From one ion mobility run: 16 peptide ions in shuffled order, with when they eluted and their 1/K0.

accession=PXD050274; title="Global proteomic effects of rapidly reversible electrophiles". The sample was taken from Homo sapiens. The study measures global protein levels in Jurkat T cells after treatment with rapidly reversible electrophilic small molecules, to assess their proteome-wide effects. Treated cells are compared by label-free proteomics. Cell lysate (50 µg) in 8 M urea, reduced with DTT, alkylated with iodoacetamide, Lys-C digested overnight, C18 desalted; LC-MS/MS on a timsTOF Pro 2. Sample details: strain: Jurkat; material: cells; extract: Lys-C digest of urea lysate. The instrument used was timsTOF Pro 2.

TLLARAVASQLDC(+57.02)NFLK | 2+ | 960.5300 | 39.3 min | 1.201
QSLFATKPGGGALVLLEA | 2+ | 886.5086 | 44.3 min | 1.124
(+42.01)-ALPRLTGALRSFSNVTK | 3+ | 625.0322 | 41.1 min | 0.927
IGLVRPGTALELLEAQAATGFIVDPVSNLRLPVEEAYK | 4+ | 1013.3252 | 53.0 min | 1.175
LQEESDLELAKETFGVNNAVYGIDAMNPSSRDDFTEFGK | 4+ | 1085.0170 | 43.3 min | 1.013
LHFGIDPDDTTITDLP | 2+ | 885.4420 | 43.2 min | 1.120
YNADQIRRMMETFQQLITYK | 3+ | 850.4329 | 50.2 min | 0.993
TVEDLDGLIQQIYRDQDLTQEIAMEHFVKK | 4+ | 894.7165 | 49.0 min | 1.027
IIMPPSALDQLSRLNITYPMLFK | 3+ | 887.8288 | 51.2 min | 1.014
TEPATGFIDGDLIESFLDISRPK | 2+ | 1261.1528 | 52.9 min | 1.270
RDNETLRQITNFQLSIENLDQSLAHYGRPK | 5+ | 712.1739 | 42.8 min | 0.908
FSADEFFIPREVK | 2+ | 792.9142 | 37.3 min | 1.081
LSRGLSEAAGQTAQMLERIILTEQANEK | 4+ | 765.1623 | 46.6 min | 0.995
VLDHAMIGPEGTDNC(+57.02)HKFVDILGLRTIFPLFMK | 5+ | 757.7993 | 48.4 min | 1.024
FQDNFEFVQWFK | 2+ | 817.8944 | 47.7 min | 1.060
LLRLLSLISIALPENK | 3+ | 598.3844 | 50.4 min | 0.865